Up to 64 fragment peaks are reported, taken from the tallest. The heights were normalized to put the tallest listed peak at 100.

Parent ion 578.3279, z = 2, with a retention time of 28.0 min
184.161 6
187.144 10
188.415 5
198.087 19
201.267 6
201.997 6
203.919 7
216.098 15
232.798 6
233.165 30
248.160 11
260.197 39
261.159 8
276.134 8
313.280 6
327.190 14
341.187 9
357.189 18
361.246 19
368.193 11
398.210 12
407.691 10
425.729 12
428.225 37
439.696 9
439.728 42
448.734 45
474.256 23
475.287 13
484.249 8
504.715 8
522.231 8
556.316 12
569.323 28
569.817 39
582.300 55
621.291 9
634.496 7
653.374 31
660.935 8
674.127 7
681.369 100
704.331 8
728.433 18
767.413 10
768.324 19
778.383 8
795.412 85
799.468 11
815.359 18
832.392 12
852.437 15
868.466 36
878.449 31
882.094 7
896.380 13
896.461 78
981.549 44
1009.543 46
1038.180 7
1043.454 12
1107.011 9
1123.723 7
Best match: RAEAPGVNTLK
Posterior probability: 0.99
Alternative assignments: none in contention
Formula: C49H86N16O16; Matched intensity: 71%; Bonds covered: 7 of 10; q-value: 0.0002; Taxon: Chlorobaculum tepidum; Order taken from the database: R1-E3, P5-G6
Peak assignments: 681.369 is b7, 795.412 is b8, 896.461 is b9, 582.300 is b6, 1009.543 is b10, 448.734 is b9²⁺, 981.549 is a10, 439.728 is b9-H2O²⁺, 569.817 is prec-NH3²⁺, 260.197 is y2, 428.225 is b4, 868.466 is a9, 878.449 is b9-H2O, 653.374 is a7, 569.323 is prec-H2O²⁺, 361.246 is y3, 198.087 is internal-NT-H2O, 728.433 is y7, 357.189 is b3, 216.098 is internal-NT, 475.287 is y4, 398.210 is b8²⁺, 368.193 is internal-PGVN, 799.468 is y8, 767.413 is a8, 341.187 is b7²⁺, 778.383 is b8-NH3
Likely also present: IFQM(ox)M(ox)PETK, 2+, precursor 578.77. Ions: 248.160 is y2, 261.159 is b2, 474.256 is y4, 621.291 is y5, 768.324 is y6, 1043.454 is y8

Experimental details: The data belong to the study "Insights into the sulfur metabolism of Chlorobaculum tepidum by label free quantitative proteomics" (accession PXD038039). Sample: Chlorobaculum tepidum TLS. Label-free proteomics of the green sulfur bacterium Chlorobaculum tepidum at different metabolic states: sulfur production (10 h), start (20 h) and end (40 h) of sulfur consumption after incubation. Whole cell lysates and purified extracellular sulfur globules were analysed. Sample conditions: material: extracellular sulfur globules; time: 40 hours post incubation. Peptides were generated by digestion with trypsin. The fragmentation method was HCD.